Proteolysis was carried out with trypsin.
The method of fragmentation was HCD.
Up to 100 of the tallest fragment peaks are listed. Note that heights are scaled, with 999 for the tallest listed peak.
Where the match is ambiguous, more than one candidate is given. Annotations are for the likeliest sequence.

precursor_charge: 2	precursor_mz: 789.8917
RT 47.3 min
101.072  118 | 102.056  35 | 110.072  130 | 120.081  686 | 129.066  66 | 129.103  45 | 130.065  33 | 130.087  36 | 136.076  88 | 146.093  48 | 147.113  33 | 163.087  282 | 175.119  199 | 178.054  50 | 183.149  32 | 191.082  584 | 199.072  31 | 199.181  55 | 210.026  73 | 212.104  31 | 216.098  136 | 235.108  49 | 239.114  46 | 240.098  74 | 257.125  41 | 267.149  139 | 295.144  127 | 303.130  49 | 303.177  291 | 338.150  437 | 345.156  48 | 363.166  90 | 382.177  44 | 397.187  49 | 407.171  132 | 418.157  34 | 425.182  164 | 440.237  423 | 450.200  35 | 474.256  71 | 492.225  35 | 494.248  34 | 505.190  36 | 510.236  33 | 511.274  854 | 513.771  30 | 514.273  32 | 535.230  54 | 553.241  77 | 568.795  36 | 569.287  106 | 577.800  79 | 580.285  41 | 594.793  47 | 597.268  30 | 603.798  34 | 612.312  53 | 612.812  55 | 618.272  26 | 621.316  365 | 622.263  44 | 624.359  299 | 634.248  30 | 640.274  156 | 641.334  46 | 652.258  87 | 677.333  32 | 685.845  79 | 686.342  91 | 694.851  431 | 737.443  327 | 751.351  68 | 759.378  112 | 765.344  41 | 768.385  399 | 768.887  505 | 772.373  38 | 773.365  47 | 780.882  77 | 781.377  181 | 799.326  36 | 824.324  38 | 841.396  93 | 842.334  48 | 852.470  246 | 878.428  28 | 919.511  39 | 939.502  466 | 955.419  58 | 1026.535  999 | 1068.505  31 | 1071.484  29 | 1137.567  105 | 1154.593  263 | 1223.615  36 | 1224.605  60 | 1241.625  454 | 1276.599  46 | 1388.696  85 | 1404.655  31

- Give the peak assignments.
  {"175.119": "y1", "303.177": "y2", "440.237": "y3", "511.274": "y4", "624.359": "y5", "737.443": "y6", "852.470": "y7", "939.502": "y8", "1026.535": "y9", "513.771": "y9^2", "1154.593": "y10", "577.800": "y10^2", "1241.625": "y11", "621.316": "y11^2", "1388.696": "y12", "694.851": "y12^2", "191.082": "b1", "338.150": "b2", "425.182": "b3", "553.241": "b4", "640.274": "b5", "842.334": "b7", "955.419": "b8", "1068.505": "b9", "1276.599": "b11", "1404.655": "b12", "494.248": "y4-NH3", "1137.567": "y10-NH3", "568.795": "y10-H2O^2", "569.287": "y10-NH3^2", "1223.615": "y11-H2O", "1224.605": "y11-NH3", "612.312": "y11-H2O^2", "685.845": "y12-H2O^2", "686.342": "y12-NH3^2", "407.171": "b3-H2O", "535.230": "b4-H2O", "622.263": "b5-H2O", "824.324": "b7-H2O", "163.087": "a1", "397.187": "a3", "780.882": "prec-H2O^2", "781.377": "prec-NH3^2", "216.098": "int(SQ)", "235.108": "int(FS)", "303.130": "int(SQS)", "345.156": "int(FSQ-H2O)", "363.166": "int(FSQ)", "418.157": "int(QSSD)", "450.200": "int(FSQS)", "101.072": "Q immonium", "110.072": "H immonium", "120.081": "F immonium", "514.273": "y9^2 isotope", "612.812": "y11-H2O^2 isotope"}

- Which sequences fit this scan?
  [Carbamyl]-FFSQSSDLIAHQR (99%)

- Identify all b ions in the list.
  b1, b2, b3, b4, b5, b7, b8, b9, b11 and b12.

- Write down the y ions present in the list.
  y1, y2, y3, y4, y5, y6, y7, y8, y9, y10, y11 and y12.